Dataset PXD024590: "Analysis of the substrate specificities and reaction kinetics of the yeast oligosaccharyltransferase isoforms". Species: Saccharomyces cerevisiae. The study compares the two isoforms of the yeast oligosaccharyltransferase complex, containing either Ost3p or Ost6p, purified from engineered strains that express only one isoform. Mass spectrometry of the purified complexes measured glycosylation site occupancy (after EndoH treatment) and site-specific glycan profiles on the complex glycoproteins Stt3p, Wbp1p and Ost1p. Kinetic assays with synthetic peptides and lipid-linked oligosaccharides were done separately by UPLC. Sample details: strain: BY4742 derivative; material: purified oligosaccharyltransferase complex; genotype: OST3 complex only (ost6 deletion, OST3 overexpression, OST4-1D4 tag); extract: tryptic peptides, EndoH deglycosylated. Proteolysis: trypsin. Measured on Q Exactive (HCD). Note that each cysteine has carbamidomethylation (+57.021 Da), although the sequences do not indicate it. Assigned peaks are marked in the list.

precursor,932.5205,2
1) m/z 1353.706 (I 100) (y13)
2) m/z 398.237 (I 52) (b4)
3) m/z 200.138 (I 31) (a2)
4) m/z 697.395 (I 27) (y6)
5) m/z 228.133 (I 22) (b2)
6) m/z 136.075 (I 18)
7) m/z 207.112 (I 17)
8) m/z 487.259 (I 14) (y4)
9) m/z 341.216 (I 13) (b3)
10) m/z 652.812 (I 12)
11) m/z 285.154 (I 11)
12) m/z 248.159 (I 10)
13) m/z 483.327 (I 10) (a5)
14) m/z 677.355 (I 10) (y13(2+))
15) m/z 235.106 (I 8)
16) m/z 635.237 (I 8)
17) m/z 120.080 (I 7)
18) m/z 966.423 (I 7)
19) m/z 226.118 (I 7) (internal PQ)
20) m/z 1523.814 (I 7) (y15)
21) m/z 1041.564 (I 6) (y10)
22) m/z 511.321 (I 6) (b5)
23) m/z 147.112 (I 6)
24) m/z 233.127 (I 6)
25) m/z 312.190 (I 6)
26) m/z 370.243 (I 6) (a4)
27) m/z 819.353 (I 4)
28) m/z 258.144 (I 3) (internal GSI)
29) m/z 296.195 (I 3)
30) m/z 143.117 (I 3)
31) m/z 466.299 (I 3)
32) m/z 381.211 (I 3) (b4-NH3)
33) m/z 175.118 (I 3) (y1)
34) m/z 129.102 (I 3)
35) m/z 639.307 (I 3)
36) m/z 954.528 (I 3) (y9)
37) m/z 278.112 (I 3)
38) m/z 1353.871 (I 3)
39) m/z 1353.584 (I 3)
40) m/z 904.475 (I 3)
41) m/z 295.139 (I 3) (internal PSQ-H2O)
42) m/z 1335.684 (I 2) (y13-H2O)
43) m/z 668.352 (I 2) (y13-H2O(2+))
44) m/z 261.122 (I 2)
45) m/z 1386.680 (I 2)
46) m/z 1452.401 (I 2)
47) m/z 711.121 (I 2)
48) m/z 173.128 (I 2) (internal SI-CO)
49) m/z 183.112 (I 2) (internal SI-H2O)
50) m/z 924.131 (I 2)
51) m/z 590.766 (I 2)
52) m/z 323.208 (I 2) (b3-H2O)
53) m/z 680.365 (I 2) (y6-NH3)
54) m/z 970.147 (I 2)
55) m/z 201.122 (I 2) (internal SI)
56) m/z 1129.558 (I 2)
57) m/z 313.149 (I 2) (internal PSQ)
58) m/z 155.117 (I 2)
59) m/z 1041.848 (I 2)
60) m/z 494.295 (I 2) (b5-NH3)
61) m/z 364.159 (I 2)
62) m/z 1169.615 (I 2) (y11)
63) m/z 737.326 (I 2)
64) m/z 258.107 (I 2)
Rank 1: NILGIPSQSGSIPLPQSR (confidence 99%)
Elemental formula: C81H138N24O26; Calculated monoisotopic mass: 1863.0214 Da; Error: +2.7 ppm; Intensity explained: 67%; Backbone bonds with an ion: 10 of 17; Source protein: RNA-binding protein VTS1 (VTS1, Q08831); Protein positions: 152-169; Species: Saccharomyces cerevisiae; Precursor neutral mass: 1863.026 Da; Cleavage: one end was not made by the enzyme; Residues the ladder does not order: N1-I2, P6-S7, G10-I12, P13-L14, P15-S17